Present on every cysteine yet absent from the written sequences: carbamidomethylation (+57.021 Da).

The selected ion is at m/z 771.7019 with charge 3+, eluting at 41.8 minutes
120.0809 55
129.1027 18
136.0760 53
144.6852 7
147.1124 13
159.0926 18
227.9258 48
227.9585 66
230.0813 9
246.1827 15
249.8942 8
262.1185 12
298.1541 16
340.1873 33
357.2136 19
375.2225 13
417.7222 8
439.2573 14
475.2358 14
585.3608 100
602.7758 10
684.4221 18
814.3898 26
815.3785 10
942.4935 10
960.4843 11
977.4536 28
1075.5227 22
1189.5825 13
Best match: WKAANDAGYFNDEM(+15.99)VPIEVK, probability 0.90
PTMs: oxidation on M14
Elemental formula: C104H153N25O33S
Calculated monoisotopic mass: 2312.0783 Da
Precursor error: +2.4 ppm
Explained intensity: 72%
Backbone bonds with an ion: 9 of 19
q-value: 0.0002
Order taken from the database: W1-G8, D12-M14, P16-I17
Matched peaks:
585.3608	y5
120.0809	imm(F)
136.0760	imm(Y)
340.1873	int(PIE)
977.4536	b9
814.3898	b8
1075.5227	y9
357.2136	y3-H2O
129.1027	y1-H2O
159.0926	imm(W)
684.4221	y6
298.1541	b2-NH3
246.1827	y2
439.2573	int(VPIE)
1189.5825	y10
375.2225	y3
147.1124	y1
262.1185	int(FN)
942.4935	y8-H2O

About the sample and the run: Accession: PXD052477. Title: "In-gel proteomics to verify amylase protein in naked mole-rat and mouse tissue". The study covers Mus musculus and Heterocephalus glaber. The study asks how naked mole-rat hearts handle glycogen under anoxia and whether amylase protein is present in naked mole-rat and mouse organs. Heart, liver and brain homogenates from both species were separated by SDS-PAGE, and bands in the expected amylase size ranges were excised and analysed by proteomics to verify amylase. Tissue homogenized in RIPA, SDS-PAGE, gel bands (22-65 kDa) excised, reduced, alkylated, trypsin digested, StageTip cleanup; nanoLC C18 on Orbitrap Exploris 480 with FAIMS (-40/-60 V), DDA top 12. Sample details: extract: in-gel tryptic digest. Digestion enzyme: trypsin. Instrument = Orbitrap Exploris 480; fragmentation = HCD.